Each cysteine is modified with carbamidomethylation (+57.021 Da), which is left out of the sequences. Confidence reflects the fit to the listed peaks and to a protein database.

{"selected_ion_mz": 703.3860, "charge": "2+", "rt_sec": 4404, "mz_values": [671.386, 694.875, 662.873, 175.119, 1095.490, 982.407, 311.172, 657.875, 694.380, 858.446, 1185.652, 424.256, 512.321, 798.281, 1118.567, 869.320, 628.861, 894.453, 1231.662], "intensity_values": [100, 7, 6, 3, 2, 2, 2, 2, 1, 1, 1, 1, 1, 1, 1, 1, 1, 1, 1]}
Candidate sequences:
- RLIEAM[Oxidation]QPYLR (90%)
PTMs: oxidation on M6
Elemental formula: C62H104N18O17S
Intensity explained: 85%
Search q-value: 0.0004
Taxon: Saccharomyces cerevisiae
Stretches of unproven order: R1-E4, A5-Q7, P8-Y9
Marked peaks:
m/z 175.119: y1
m/z 512.321: b4
m/z 671.386: prec-CH4SO++
m/z 694.380: prec-H2O++
m/z 694.875: prec-NH3++
m/z 858.446: b7
m/z 894.453: y7
m/z 1118.567: b9
m/z 1231.662: b10

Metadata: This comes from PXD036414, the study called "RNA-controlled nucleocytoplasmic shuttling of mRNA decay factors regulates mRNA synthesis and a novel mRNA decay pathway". Species sampled: Saccharomyces cerevisiae. FLAG-tagged Xrn1 interactome affinity purified from yeast, separated by SDS-PAGE, in-gel trypsin digestion, LC-MS/MS on Q Exactive. Protease: trypsin. The peptide ions were fragmented by HCD; the mass spectrometer was Q Exactive.